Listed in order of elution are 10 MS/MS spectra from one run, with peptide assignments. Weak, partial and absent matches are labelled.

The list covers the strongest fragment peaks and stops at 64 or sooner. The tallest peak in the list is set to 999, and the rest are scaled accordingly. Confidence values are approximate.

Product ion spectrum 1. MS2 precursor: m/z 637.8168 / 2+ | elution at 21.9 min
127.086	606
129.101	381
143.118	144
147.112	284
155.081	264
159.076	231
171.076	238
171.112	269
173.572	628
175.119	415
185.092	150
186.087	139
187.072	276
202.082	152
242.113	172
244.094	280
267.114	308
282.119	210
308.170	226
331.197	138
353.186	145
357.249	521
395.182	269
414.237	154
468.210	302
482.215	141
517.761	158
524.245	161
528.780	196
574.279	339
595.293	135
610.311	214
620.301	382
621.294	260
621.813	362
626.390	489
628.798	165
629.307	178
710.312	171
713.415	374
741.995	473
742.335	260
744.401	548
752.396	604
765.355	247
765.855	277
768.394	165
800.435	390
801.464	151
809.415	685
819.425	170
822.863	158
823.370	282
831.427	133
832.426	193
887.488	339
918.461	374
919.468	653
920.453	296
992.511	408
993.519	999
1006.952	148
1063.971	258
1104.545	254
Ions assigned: y1-H2O at 129.101, y1 at 147.112, a2 at 159.076, b2 at 187.072, y3 at 357.249, y6 at 626.390, precursor-H2O++ at 628.798, precursor-NH3++ at 629.307, y7 at 713.415, y8 at 800.435, y9 at 887.488
ID: GESNSSSPATPIK [0.99]

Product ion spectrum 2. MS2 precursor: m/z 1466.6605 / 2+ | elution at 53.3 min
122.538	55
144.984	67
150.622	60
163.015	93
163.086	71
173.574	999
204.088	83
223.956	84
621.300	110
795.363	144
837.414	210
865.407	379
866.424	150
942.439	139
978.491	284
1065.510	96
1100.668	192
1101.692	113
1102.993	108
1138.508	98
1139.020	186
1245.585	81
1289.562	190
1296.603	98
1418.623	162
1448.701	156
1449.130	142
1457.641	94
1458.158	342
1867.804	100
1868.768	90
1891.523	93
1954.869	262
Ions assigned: y6 at 621.300, y8 at 795.363, a8 at 837.414, b8 at 865.407, y9 at 942.439, b9 at 978.491, b10 at 1065.510, y21++ at 1102.993, y22++ at 1138.508, y22++ 13C at 1139.020, y14 at 1418.623, precursor-H2O++ at 1457.641, precursor-NH3++ at 1458.158, y18 at 1867.804, y19 at 1954.869
ID: LLEGEDAHLSSSQFSSSSQFSSGSQSSR [0.90]

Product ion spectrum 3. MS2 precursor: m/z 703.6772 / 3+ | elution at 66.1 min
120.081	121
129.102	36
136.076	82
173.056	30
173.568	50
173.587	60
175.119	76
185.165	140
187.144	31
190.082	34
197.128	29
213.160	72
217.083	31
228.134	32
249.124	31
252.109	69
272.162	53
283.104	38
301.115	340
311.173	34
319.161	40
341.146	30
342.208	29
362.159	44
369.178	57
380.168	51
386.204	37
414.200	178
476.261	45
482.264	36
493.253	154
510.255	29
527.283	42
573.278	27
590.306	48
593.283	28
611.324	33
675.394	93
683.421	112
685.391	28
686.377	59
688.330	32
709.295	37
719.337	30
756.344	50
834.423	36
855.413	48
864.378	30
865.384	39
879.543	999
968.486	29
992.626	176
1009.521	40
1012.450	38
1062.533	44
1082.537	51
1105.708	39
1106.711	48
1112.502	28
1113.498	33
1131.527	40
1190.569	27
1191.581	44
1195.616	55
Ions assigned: y1-H2O at 129.102, Imm-Y at 136.076, b4 at 493.253, b12++ at 688.330, y10 at 1062.533
ID: QQVHDYIYLGTGMNVWGK [0.60]; alternatively something unlisted [0.40]
Another precursor seems to contribute: DGQILPVPNVVVR (2+, m/z 703.41): b2 at 173.056, y1 at 175.119, b3 at 301.115, b4 at 414.200, b5 at 527.283, y6 at 683.421, y8 at 879.543, y9 at 992.626, y10 at 1105.708

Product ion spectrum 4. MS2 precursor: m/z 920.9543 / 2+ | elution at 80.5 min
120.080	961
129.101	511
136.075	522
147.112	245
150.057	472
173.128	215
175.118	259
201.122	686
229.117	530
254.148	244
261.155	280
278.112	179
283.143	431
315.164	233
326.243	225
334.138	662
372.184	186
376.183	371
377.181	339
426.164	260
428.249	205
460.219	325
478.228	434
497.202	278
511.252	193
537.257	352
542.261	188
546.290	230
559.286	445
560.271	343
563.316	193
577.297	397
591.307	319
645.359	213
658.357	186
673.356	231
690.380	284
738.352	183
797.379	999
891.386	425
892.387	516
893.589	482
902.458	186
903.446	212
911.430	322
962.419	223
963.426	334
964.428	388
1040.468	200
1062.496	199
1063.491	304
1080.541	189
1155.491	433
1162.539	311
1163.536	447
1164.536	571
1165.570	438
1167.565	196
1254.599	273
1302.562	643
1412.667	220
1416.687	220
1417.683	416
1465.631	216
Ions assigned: y1-H2O at 129.101, y1 at 147.112, a2 at 173.128, b2 at 201.122, y6 at 738.352, y10 at 1080.541, y11 at 1167.565, y12 at 1254.599, y14 at 1412.667
ID: SLVEASSSGVSVLSLC(+45.99)EK [0.90]
Another precursor seems to contribute: IDFYFDENPYFENK (2+, m/z 920.91): b2 at 229.117, y2 at 261.155, b3 at 376.183, y6 at 797.379, y8 at 1040.468, y9 at 1155.491, y10 at 1302.562

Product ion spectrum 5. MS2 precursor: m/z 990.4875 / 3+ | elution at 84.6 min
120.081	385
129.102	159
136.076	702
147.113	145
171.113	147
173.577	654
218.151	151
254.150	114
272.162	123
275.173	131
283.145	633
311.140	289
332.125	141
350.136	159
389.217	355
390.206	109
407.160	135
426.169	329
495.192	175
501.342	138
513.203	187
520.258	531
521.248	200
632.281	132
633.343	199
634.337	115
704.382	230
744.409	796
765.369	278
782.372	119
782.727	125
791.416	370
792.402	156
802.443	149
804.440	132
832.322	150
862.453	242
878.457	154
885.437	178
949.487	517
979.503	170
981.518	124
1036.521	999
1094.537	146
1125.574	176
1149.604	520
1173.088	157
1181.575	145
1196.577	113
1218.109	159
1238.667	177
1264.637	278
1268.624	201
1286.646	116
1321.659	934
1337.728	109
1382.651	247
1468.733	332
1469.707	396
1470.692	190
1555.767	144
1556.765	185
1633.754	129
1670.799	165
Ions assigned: y1-H2O at 129.102, Imm-Y at 136.076, y1 at 147.113, b2 at 171.113, y2 at 218.151, b3-H2O at 254.150, b3 at 272.162, y3 at 275.173, y5 at 501.342, y7 at 765.369, y8 at 878.457, y9 at 979.503, y10 at 1094.537, b11 at 1125.574, y11 at 1181.575, b12 at 1238.667, b13 at 1337.728, y14 at 1382.651
ID: IGTYTGPLQHGIVYSGGSSDTIC(+45.99)DLLGAK [0.99]
Another precursor seems to contribute: YFDSFGDLSSASAIMGNAK (2+, m/z 990.95): b2 at 311.140, y4 at 389.217, b3 at 426.169, b4 at 513.203, y5 at 520.258, y6 at 633.343, y7 at 704.382, y8 at 791.416, b7 at 832.322, y9 at 862.453, y10 at 949.487, y11 at 1036.521, y12 at 1149.604

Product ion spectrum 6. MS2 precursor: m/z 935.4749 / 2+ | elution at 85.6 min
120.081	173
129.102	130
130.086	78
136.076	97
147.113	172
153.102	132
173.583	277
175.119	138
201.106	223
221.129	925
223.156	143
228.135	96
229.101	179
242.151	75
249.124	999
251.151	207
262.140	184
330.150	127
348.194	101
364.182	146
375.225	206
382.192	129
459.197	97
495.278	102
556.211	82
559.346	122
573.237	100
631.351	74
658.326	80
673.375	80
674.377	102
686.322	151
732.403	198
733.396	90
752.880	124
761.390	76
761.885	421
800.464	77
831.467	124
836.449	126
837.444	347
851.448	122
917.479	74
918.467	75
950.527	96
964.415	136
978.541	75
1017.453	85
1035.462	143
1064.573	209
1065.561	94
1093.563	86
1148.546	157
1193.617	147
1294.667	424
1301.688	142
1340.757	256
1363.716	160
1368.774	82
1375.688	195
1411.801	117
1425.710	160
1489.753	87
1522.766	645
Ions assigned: Imm-F at 120.081, y1-H2O at 129.102, y1-NH3 at 130.086, Imm-Y at 136.076, y1 at 147.113, a2 at 221.129, b2 at 249.124, y2 at 262.140, PMT internal at 330.150, b3 at 348.194, y3 at 375.225, y5 at 559.346, PMTEN internal at 573.237, PMTENI internal at 686.322, y13-NH3++ at 752.880, y13++ at 761.390, y13++ 13C at 761.885, y7 at 836.449
ID: TFVPMTENIYNAIIDK at M+1 [0.85]; alternatively something unlisted [0.15]

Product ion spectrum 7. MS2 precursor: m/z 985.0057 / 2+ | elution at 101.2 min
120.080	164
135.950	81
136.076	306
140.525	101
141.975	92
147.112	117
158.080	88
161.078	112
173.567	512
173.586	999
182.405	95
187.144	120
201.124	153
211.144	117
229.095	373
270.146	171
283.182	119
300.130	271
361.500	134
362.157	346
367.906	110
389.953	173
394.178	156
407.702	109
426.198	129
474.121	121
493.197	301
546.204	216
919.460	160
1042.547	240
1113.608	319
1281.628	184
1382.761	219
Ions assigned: Imm-F at 120.080, y1 at 147.112, b2 at 229.095, b3 at 300.130, y18-NH3++ at 919.460, y9 at 1042.547, y10 at 1113.608, y13 at 1382.761
ID: NNAASEGVLASFFNSLLSK [0.90]

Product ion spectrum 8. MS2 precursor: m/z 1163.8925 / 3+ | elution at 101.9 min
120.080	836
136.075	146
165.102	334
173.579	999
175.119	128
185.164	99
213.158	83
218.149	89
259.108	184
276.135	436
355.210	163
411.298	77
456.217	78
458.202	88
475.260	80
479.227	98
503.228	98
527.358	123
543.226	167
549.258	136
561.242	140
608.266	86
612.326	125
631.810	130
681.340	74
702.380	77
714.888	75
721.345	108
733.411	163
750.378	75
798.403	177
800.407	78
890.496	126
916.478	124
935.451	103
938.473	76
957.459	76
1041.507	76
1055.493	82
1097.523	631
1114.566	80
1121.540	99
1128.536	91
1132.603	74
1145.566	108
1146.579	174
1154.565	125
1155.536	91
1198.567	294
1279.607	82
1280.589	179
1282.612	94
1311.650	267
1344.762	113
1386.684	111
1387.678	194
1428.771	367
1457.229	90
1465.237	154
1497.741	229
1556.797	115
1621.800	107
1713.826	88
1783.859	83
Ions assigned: Imm-Y at 136.075, y3-H2O++ at 165.102, y1 at 175.119, y4 at 475.260, b6-H2O at 543.226, y9++ at 549.258, b6 at 561.242, y5 at 612.326, y6 at 798.403, y9 at 1097.523, y20-NH3++ at 1155.536, y10 at 1198.567, y11 at 1311.650, y25++ at 1465.237, y12 at 1497.741, y15 at 1783.859
ID: TM(+15.99)GPSAPYTLQVVDMVASQWLTPSDWHQTAR [0.90]

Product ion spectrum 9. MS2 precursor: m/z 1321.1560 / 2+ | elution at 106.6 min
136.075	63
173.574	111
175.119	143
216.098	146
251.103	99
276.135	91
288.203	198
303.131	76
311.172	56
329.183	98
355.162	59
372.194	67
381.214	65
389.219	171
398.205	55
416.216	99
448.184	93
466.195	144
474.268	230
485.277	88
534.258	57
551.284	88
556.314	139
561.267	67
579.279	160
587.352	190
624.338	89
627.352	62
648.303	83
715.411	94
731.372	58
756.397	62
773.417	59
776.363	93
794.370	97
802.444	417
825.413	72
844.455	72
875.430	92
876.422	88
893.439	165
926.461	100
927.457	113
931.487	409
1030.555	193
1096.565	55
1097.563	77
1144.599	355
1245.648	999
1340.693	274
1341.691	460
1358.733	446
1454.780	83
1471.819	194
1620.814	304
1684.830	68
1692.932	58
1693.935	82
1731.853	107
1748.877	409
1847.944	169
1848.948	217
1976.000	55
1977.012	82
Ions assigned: Imm-Y at 136.075, y1 at 175.119, SQ internal at 216.098, b2 at 251.103, y2 at 288.203, SSQ internal at 303.131, SQL-H2O internal at 311.172, SQL internal at 329.183, SSQL internal at 416.216, b4-H2O at 448.184, b4 at 466.195, y4 at 474.268, a5 at 551.284, b5-H2O at 561.267, b5 at 579.279, y5 at 587.352, b6-H2O at 648.303, y6 at 715.411, b7-H2O at 776.363, b7 at 794.370, y7 at 802.444, b8-H2O at 875.430, b8 at 893.439, y8 at 931.487, y9 at 1030.555, y10 at 1144.599, y11 at 1245.648, y12 at 1358.733, y13-NH3 at 1454.780, y13 at 1471.819, y14 at 1620.814, y15-NH3 at 1731.853, y15 at 1748.877, y16 at 1847.944, y16 13C at 1848.948, y17 at 1976.000, y17 13C at 1977.012
ID: YSSQLSQVQC(+45.99)LITNVESQLGEIR [0.99]
Another precursor seems to contribute: QFLLAAEAIDDIPFGITSNSGVFSK (2+, m/z 1320.68): b2 at 276.135, y3 at 381.214, b3 at 389.219, y6 at 624.338, b7 at 773.417, y8 at 825.413, b8 at 844.455, y9 at 926.461, y11 at 1096.565, y13 at 1340.693

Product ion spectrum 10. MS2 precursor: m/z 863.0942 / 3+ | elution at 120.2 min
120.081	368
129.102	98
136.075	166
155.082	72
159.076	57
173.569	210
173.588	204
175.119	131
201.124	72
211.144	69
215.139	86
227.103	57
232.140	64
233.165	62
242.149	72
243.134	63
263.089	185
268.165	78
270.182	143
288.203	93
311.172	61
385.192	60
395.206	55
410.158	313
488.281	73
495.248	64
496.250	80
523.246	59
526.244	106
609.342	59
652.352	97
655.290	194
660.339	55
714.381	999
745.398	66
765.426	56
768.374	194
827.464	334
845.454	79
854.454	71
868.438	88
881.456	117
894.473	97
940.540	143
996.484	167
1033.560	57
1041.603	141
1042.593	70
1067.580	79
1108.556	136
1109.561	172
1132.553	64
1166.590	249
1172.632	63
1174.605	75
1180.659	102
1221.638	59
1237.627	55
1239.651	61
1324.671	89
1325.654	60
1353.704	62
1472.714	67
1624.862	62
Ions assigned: Imm-F at 120.081, a2 at 129.102, Imm-Y at 136.075, y1 at 175.119, y2 at 232.140, AGL internal at 242.149, PGI internal at 268.165, b3 at 270.182, y3 at 395.206, y4 at 526.244, y5 at 655.290, y6 at 768.374, y7 at 881.456, y8 at 996.484, y9 at 1109.561, y10 at 1166.590, y11 at 1237.627, y12 at 1324.671
ID: GVILTSEC(+45.99)PGIFSAGLDLLEMYGR [0.99]

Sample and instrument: Organism of origin: Mus musculus. Lacrimal glands lysed in 8 M urea buffer, sonicated; 200 µg protein digested with trypsin/Lys-C on S-Trap; nanoLC (C18, 120 min gradient) on Orbitrap Fusion, DDA top-20 HCD, label-free quantitation. Experimental condition: material: lacrimal gland; strain: NOR/LtJ (NOD-derived); health: Sjögren's disease model (dry eye); time: 38 weeks of age; extract: urea lysate, S-Trap tryptic digest. The proteins underwent trypsin digestion. Mass spectrometer: Orbitrap Fusion ETD. Fragmentation method: HCD.